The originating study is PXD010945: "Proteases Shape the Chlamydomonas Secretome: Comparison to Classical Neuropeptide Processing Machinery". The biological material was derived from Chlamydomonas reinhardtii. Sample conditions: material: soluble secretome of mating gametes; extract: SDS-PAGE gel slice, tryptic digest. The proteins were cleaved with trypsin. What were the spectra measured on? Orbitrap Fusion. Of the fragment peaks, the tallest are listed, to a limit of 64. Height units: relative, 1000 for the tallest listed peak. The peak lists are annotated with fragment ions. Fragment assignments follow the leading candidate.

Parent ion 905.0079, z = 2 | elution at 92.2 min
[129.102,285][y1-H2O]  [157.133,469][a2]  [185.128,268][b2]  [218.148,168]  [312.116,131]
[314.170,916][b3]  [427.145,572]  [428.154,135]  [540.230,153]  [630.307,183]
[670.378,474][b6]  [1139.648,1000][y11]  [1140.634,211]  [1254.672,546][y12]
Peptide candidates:
1) AIELKDPVENAGAQLIK - fairly high, 90%
Modified residues: none
Molecular formula: C80H137N21O26
Monoisotopic mass: 1808.0044 Da
Error: -1.7 ppm
Neutral mass: 1808.001 Da